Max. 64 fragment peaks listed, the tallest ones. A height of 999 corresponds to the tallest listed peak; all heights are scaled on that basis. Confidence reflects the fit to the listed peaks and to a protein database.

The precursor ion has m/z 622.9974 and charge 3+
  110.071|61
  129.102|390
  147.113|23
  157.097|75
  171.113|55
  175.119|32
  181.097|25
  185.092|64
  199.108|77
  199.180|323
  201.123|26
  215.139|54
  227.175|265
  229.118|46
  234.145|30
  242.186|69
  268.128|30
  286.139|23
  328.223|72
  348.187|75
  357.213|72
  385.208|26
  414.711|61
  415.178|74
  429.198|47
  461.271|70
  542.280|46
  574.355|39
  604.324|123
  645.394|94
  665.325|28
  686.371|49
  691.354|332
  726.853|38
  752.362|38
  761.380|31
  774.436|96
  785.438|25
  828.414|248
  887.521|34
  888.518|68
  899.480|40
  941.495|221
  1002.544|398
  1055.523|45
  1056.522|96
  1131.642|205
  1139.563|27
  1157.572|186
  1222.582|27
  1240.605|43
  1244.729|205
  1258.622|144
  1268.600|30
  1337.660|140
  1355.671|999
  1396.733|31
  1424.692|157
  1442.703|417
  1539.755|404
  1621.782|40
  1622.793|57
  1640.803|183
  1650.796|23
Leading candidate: LLTPSPTTDLHSGLQMR - 0.99
Theoretical neutral mass: 1865.9669 Da
Precursor mass error: +1.8 ppm
Cleavages seen: 12 of 16
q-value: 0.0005
Precursor neutral mass: 1865.970 Da
Peak identities:
175.119 → y1 +R
604.324 → y5
691.354 → y6 +S
828.414 → y7 +H
414.711 → y7²⁺
941.495 → y8 +L
1056.522 → y9 +D
1157.572 → y10 +T
1258.622 → y11 +T
1355.671 → y12 +P
1442.703 → y13 +S
1539.755 → y14 +P
1640.803 → y15 +T
227.175 → b2 +LL
328.223 → b3 +T
1139.563 → y10-H2O
1240.605 → y11-H2O
1337.660 → y12-H2O
1424.692 → y13-H2O
761.380 → y14-H2O²⁺
1622.793 → y15-H2O
199.180 → a2
157.097 → int(PS-CO)
171.113 → int(GL)
181.097 → int(TP-H2O)
185.092 → int(PS)
199.108 → int(TP)
201.123 → int(DL-CO)
215.139 → int(LT)
229.118 → int(DL)
268.128 → int(TPS-H2O)
286.139 → int(TPS)
665.325 → int(PTTDLH)
110.071 → Imm-H
Probably co-isolated: LKDLEALLNSK/2 at m/z 622.37, with y1 147.113, y2 234.145, b2 242.186, y3 348.187, b3 357.213, y4 461.271, y5 574.355, y6 645.394, y7 774.436, y8 887.521, y9 1002.544

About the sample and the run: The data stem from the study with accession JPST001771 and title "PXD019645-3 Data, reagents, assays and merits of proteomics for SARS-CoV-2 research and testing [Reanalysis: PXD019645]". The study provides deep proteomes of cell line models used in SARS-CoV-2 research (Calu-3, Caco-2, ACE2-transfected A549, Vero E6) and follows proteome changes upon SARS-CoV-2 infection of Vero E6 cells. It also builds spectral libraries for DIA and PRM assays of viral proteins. Experimental condition: material: cells. Protease used: trypsin. Mass spectrometer: Orbitrap Fusion Lumos.